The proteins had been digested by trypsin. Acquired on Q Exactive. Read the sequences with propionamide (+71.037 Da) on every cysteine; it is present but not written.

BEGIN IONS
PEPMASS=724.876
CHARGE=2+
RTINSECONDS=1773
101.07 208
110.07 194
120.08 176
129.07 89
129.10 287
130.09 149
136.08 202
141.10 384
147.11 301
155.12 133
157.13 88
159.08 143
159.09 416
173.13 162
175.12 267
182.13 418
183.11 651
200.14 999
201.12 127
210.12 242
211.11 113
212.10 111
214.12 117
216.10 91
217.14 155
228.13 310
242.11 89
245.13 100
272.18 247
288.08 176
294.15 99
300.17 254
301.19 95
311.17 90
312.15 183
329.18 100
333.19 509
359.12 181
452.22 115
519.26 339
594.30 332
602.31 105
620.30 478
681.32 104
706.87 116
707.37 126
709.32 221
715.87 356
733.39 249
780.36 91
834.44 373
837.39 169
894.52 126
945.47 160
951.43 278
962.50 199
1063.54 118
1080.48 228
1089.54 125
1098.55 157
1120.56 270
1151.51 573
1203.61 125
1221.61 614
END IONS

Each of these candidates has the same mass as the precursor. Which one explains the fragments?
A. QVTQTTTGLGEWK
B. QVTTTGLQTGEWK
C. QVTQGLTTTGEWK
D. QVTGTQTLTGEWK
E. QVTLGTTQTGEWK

The answer is D, QVTGTQTLTGEWK. Matched b and y ions: 7 for A, 8 for B, 8 for C, 12 for D and 8 for E.

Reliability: almost certain, 99%
Peaks accounted for: a1 at 101.07; y1-H2O at 129.10; y1-NH3 at 130.09; y1 at 147.11; int. TG at 159.08; immonium W at 159.09; int. VT-CO at 173.13; int. VT-H2O at 183.11; a2 at 200.14; int. VT at 201.12; b2-H2O at 210.12; b2-NH3 at 211.11; b2 at 228.13; a3 at 301.19; b3-H2O at 311.17; b3-NH3 at 312.15; b3 at 329.18; y2 at 333.19; y4 at 519.26; y11-H2O++ at 602.31; y5 at 620.30; precursor-H2O++ at 715.87; y6 at 733.39; y7 at 834.44; y8-NH3 at 945.47; y8 at 962.50; y9 at 1063.54; b11-H2O at 1098.55; y10 at 1120.56; y11-H2O at 1203.61; y11 at 1221.61